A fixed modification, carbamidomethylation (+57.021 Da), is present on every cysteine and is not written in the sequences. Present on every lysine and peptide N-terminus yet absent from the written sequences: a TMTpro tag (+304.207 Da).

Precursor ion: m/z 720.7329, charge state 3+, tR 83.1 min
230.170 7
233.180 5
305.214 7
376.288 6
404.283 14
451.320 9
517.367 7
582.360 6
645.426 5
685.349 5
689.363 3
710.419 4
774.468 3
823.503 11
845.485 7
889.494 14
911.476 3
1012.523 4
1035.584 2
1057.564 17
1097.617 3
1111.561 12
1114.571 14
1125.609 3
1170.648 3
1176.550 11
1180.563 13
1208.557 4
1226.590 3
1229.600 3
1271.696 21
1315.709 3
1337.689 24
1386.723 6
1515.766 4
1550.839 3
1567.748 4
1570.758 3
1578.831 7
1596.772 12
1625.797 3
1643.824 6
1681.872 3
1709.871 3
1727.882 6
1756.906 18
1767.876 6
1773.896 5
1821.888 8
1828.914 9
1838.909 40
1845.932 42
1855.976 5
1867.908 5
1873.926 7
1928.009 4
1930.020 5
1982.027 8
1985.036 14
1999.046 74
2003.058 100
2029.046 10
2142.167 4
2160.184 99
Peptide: VLQEDTLPDLQMK + a sodium ion in place of a proton (+21.982 Da) (site open)
Certainty: 90%
Other possibilities: none found
Precursor neutral mass: 2159.177 Da
Marked peaks: 305.214 -> cleaved tag, 376.288 -> a1+, 404.283 -> b1+, 451.320 -> y1+, 517.367 -> b2+, 582.360 -> y2+, 645.426 -> b3+, 685.349 -> y9-NH3++, 710.419 -> y3+, 774.468 -> b4+, 823.503 -> y4+, 889.494 -> b5+, 1057.564 -> y6+, 1170.648 -> y7+, 1271.696 -> y8+, 1337.689 -> b9+, 1386.723 -> y9+, 1515.766 -> y10+, 1550.839 -> a11+, 1578.831 -> b11+, 1643.824 -> y11+, 1681.872 -> a12+, 1709.871 -> b12+, 1756.906 -> y12+, 2160.184 -> prec+

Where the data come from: The origin of the sample is Rattus norvegicus. Sample details: material: hippocampus; time: aged (70 weeks old at start); tmt mix: ethanol gavage and water gavage rats; fraction: 1. Protease for the digest: trypsin. For these measurements the instrument was Q Exactive HF.